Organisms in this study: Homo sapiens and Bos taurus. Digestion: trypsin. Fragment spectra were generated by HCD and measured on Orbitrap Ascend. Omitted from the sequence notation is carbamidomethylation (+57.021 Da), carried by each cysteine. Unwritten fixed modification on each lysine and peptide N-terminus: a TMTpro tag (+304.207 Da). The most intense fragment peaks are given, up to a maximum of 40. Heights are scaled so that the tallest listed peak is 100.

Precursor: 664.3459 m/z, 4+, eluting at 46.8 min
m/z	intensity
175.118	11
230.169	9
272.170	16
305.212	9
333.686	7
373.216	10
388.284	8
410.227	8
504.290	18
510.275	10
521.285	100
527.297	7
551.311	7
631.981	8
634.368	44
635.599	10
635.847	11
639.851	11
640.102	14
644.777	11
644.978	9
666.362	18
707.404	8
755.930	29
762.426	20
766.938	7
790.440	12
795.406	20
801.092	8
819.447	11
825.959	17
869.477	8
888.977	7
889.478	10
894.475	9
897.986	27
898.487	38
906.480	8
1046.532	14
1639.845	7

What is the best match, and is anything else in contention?
TDLQGSAS(+79.97)PSKVEGVHTPR
Confidence: 99%

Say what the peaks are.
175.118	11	y1
230.169	9	n/a
272.170	16	y2
305.212	9	whole tag
333.686	7	y6^2
373.216	10	y3
388.284	8	n/a
410.227	8	n/a
504.290	18	y11^3
510.275	10	y4
521.285	100	b2
527.297	7	n/a
551.311	7	n/a
631.981	8	n/a
634.368	44	b3
635.599	10	n/a
635.847	11	n/a
639.851	11	precursor-H3PO4^4
640.102	14	precursor-H3PO4^4+i
644.777	11	n/a
644.978	9	n/a
666.362	18	y6
707.404	8	y10^2
755.930	29	y11^2
762.426	20	b4
766.938	7	n/a
790.440	12	y12-H3PO4^2
795.406	20	y7
801.092	8	n/a
819.447	11	b5
825.959	17	y13-H3PO4^2
869.477	8	y14-H3PO4^2
888.977	7	n/a
889.478	10	n/a
894.475	9	y8
897.986	27	y15-H3PO4^2
898.487	38	y15-H3PO4^2+i
906.480	8	b6
1046.532	14	b8-H3PO4
1639.845	7	n/a